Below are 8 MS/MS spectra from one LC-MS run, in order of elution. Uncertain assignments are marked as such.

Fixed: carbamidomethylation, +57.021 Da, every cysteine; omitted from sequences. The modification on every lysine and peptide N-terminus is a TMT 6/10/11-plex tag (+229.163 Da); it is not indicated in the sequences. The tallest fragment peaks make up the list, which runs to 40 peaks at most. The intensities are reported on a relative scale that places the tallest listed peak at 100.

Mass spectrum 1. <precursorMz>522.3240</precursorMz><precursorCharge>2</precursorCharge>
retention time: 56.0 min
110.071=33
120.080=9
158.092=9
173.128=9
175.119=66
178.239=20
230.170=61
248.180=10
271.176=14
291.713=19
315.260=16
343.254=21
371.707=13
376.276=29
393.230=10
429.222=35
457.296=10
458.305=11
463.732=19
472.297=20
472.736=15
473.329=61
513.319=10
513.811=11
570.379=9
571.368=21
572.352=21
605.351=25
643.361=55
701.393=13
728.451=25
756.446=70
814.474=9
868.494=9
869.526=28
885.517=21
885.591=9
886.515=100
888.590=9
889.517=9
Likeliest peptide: unidentified

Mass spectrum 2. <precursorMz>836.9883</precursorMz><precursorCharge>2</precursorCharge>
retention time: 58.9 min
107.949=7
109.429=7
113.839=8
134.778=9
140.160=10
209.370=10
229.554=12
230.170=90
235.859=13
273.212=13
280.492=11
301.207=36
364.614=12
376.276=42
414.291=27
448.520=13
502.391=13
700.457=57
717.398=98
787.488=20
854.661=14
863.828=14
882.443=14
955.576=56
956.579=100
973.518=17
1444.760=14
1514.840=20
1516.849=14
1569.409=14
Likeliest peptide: not identified

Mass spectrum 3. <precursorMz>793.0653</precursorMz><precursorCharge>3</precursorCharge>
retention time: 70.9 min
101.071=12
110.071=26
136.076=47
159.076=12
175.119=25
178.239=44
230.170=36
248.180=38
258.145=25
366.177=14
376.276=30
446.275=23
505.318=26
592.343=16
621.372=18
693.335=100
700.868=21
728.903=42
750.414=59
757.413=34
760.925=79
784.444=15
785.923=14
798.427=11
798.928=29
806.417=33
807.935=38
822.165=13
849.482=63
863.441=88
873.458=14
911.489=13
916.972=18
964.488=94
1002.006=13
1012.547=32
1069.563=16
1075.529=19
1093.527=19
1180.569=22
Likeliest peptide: no reliable match

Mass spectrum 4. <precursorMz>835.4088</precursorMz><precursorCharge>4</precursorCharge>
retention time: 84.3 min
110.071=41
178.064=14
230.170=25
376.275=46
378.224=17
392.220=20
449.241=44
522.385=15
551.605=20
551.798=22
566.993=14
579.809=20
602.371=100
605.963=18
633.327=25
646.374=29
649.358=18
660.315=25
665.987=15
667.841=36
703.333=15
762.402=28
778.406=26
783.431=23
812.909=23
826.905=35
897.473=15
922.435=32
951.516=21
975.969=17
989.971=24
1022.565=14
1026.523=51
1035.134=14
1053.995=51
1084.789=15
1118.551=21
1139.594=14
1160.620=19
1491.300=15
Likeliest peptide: no confident match

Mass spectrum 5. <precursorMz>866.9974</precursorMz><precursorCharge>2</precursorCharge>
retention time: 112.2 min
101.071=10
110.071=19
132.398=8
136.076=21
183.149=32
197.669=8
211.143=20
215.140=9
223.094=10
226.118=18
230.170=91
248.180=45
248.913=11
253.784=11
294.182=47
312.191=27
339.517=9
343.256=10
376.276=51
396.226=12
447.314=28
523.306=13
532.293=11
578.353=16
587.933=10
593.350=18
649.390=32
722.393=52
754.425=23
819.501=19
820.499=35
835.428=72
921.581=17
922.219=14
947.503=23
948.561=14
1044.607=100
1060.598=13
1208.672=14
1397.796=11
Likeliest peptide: none found

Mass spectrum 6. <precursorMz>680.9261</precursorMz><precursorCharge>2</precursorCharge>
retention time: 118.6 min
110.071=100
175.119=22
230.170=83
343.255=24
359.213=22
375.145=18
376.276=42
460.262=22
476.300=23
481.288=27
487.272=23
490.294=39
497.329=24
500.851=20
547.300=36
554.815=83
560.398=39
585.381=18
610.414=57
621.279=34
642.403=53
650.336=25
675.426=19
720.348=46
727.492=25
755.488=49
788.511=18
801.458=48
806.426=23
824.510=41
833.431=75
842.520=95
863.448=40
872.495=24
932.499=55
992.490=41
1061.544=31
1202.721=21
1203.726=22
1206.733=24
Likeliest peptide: EILDTALK, probability 0.45 / EILTDALK, probability 0.10 / something else, probability 0.45
The peaks leave doubt about the order of one residue pair.
Interpreted peaks (top candidate): y1 376.28, y3 560.40, b1 359.21, b3 585.38, b5 801.46, b6 872.50, cleaved tag 230.17
Apparently also in the isolation window: LIEGLSHEVIVSAACGR, 3+, precursor 680.71. Ions: y1 175.12, y6 621.28, b4 642.40, y7 720.35, b5 755.49, y8 833.43, b6 842.52, y9 932.50, y10 1061.54

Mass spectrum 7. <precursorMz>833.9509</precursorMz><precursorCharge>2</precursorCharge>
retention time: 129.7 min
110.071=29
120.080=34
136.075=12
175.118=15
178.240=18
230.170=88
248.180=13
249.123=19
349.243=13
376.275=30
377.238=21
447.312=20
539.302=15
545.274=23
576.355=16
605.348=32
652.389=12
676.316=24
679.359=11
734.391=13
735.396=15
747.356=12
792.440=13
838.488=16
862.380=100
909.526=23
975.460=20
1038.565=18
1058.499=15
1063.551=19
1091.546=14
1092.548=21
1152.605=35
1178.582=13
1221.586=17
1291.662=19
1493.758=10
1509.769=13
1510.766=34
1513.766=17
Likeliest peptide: unknown

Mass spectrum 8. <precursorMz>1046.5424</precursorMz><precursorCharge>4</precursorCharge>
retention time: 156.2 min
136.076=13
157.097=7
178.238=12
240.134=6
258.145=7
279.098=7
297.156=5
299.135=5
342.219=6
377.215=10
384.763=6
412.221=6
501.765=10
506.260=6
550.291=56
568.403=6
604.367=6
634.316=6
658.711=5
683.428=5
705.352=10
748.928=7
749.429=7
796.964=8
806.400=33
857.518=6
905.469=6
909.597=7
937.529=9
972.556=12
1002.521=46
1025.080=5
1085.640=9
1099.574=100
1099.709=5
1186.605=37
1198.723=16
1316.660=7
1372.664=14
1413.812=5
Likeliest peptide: unknown

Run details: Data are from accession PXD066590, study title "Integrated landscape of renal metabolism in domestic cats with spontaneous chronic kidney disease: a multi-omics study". Taxon: Felis catus. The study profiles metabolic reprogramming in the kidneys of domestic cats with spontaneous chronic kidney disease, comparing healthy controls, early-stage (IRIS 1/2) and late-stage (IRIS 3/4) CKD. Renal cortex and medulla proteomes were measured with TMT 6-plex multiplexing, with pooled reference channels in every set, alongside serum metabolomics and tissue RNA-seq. The digesting enzyme was trypsin. What were the spectra measured on? Orbitrap Fusion Lumos.